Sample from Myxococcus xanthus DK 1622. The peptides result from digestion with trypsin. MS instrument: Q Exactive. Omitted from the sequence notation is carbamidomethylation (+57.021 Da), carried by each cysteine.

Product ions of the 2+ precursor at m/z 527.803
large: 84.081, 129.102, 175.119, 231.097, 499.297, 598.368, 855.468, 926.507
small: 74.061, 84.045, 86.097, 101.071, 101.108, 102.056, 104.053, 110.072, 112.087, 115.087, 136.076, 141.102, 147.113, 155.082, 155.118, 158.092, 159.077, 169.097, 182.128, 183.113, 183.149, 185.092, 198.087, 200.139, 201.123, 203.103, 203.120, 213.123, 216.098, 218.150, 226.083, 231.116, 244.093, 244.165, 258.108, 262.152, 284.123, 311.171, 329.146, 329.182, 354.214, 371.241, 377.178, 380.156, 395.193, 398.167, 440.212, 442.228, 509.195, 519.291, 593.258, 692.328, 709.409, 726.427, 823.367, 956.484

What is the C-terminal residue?
The residue is arginine (R).

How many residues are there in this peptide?
A total of 10 residues.

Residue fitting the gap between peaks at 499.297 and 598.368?
A difference of 99.071 is observed; it matches valine (V), residue mass 99.068.

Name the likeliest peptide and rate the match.
KAEQVGAPVR 99%

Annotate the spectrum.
[(84.045, "E-H2O immonium"), (84.081, "K-NH3 immonium"), (101.071, "Q immonium"), (101.108, "a1"), (102.056, "E immonium"), (112.087, "R-NH3 immonium"), (158.092, "y1-NH3"), (175.119, "y1"), (182.128, "b2-H2O"), (183.113, "b2-NH3"), (200.139, "b2"), (311.171, "b3-H2O"), (329.146, "int AEQ"), (329.182, "b3"), (354.214, "y3-NH3"), (371.241, "y3"), (440.212, "b4-NH3"), (499.297, "y5"), (519.291, "prec-NH3^2+"), (598.368, "y6"), (726.427, "y7"), (855.468, "y8"), (926.507, "y9")]

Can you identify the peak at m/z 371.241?
m/z 371.241: y3, the last 3 residues (PVR), charge 1+.

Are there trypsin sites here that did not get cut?
Yes; the enzyme missed 1, after K1.

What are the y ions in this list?
y1, y3, y5, y6, y7, y8 and y9.